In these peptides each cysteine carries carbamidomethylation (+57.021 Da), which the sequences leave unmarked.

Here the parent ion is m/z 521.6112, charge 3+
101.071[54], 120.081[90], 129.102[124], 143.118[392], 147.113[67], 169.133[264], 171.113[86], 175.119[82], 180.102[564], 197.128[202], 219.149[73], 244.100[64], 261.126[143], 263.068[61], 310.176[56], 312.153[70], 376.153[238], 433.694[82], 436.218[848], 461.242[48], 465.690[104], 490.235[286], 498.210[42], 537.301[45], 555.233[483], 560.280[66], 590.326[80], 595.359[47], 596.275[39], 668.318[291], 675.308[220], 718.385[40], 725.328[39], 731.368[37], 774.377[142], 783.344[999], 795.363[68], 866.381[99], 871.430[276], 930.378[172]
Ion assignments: 490.235 b4; 175.119 y1; 590.326 y5; 101.071 imm Q; 537.301 y9^2; 718.385 y6
ID: M(ox)TQIIELQGTEKR
Probability: 90%
Modifications: oxidation on M1
Share of listed intensity explained: 8%
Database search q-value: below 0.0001
Order not fixed by the main ion series: M1-I4, I5-L7, G9-K12
Apparently also in the isolation window: LM(ox)DIGCYR [z=2] - 261.126 b2; 376.153 b3; 498.210 y3; 555.233 y4; 668.318 y5; 783.344 y6; 930.378 y7

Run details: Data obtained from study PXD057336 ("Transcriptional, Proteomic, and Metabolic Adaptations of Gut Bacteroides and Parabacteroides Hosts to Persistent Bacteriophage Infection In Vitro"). Digested with trypsin. The measurements used Orbitrap Exploris 480 as the mass spectrometer and HCD for fragmentation.